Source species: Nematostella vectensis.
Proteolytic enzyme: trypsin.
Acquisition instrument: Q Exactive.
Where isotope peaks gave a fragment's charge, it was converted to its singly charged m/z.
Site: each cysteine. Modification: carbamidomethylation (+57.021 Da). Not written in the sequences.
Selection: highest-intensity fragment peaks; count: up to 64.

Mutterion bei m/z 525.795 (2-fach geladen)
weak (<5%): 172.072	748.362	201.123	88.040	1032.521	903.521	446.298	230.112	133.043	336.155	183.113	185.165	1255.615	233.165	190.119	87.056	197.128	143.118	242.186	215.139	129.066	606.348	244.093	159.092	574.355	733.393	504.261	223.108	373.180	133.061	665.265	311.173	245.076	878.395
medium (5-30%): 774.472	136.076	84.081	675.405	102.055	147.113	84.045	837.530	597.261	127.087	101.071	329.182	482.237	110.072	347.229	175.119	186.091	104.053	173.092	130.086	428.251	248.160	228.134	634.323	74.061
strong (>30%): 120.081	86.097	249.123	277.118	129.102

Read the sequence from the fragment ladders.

A precursor at m/z 525.795 with charge 2+ means a neutral mass of 1049.575 Da.

y series, reading in from the C-terminus, initial value water plus a proton (19.018):
y1 147.113: +128.095 = K
y2 248.160: +101.047 = T
y3 347.229: +99.069 = V
y4 446.298: +99.069 = V
y5 574.355: +128.057 = Q
y6 675.405: +101.050 = T
y7 774.472: +99.067 = V
y8 903.521: +129.049 = E
Delta mass, final y ion to intact peptide (MH+): 147.06 = F

Matched to FEVTQVVTK, 1049.576 Da calc.

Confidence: near certain
Fragment ions: 74.061 immonium T | 84.045 immonium E-H2O | 84.081 immonium K-NH3 | 101.071 immonium Q | 102.055 immonium E | 120.081 immonium F | 129.102 y1-H2O | 130.086 y1-NH3 | 147.113 y1 | 183.113 VT-H2O internal | 201.123 VT internal | 215.139 y4-NH3 2+ | 228.134 QV internal | 230.112 TQ internal | 248.160 y2 | 249.123 a2 | 277.118 b2 | 311.173 VTQ-H2O internal | 329.182 VTQ internal | 347.229 y3 | 428.251 VTQV internal | 446.298 y4 | 574.355 y5 | 675.405 y6 | 774.472 y7 | 903.521 y8